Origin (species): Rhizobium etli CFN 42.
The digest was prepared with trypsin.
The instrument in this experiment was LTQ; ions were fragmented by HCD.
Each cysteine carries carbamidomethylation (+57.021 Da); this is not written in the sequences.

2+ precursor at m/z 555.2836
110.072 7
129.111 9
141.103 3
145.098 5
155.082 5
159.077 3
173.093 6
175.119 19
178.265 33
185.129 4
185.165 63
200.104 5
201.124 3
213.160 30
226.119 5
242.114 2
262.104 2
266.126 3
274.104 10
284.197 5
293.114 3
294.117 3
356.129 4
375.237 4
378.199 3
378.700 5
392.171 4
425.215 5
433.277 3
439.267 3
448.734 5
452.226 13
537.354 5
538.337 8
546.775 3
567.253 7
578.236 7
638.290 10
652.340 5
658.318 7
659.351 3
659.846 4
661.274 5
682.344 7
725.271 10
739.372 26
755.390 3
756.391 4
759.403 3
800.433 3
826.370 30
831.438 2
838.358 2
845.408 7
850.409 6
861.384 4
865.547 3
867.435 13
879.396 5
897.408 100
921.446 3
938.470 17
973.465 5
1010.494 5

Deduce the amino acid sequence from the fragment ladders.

The precursor is at m/z 555.2836, its charge is 2+, and its neutral mass is 1108.553 Da.

Stepping through the y ions from the C-terminus, beginning from water plus a proton (19.018):
y1 175.119: +156.101 = R
y3 452.226: +277.107 = possibly N + Y (order not shown)
y4 567.253: +115.027 = D
y5 638.290: +71.037 = A
y7 826.370: +188.080 = possibly G + M, or S + T (order not shown)
y8 897.408: +71.038 = A
y9 1010.494: +113.086 = L/I
Difference between MH+ and the last y ion: 99.07 = V

Start at 1.007 (a proton) and follow the b series from the N-terminus:
b2 213.160: +212.153 = possibly L/I + V (order not shown)
b3 284.197: +71.037 = A

Partial sequence: VLA[188.080]AD[277.107]R. Leu and Ile weigh the same, so both are written L.

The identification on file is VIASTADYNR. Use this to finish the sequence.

The gap of 188.080 is ST, calculated 188.080.
The gap of 277.107 is YN, calculated 277.106.
Calculated mass 1108.551 Da; observed 1108.553 Da.

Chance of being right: 99%
Annotation: 145.10 (internal-TA-CO), 155.08 (internal-TA-H2O), 173.09 (internal-TA), 175.12 (y1), 185.13 (internal-IA), 185.17 (a2), 213.16 (b2), 284.20 (b3), 452.23 (y3), 546.78 (prec-NH3 2+), 567.25 (y4), 638.29 (y5), 826.37 (y7), 879.40 (y8-H2O), 897.41 (y8), 1010.49 (y9)
Apparently also in the isolation window: TGDIM[Oxidation]ADGCR, charge 2, m/z 556.23; its peaks: 159.08 (b2), 274.10 (b3), 392.17 (y3), 578.24 (y5), 725.27 (y6), 838.36 (y7)